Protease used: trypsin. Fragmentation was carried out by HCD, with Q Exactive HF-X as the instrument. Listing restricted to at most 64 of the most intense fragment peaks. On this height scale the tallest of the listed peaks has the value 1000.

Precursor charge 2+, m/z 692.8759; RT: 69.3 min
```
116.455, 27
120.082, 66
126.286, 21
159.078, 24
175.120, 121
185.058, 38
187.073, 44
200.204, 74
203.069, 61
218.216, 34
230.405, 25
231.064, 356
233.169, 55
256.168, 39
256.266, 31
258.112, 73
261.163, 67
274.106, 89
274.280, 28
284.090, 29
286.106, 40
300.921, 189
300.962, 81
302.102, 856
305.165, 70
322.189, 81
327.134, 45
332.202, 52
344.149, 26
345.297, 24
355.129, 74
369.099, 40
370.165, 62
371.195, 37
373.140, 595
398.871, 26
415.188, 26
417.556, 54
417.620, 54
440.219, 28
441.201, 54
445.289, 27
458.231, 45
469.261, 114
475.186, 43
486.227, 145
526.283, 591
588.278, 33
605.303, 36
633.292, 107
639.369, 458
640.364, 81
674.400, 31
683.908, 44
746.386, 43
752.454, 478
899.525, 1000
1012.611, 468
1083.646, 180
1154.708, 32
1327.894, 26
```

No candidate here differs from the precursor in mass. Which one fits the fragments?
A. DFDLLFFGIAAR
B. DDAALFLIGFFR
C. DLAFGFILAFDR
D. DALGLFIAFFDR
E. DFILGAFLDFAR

Candidate B.

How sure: 99%
Peak annotations: 175.12 = y1, 322.19 = y2, 469.26 = y3, 526.28 = y4, 639.37 = y5, 752.45 = y6, 899.53 = y7, 1012.61 = y8, 1083.65 = y9, 231.06 = b2, 302.10 = b3, 373.14 = b4, 486.23 = b5, 633.29 = b6, 746.39 = b7, 305.17 = y2-NH3, 284.09 = b3-H2O, 355.13 = b4-H2O, 203.07 = a2, 274.11 = a3, 458.23 = a5, 605.30 = a6, 159.08 = int. DA-CO, 187.07 = int. DA, 233.17 = int. LF-CO, 256.17 = int. AAL, 258.11 = int. DAA, 261.16 = int. LF, 332.20 = int. ALF, 371.20 = int. DAAL, 445.29 = int. ALFL, 120.08 = imm. F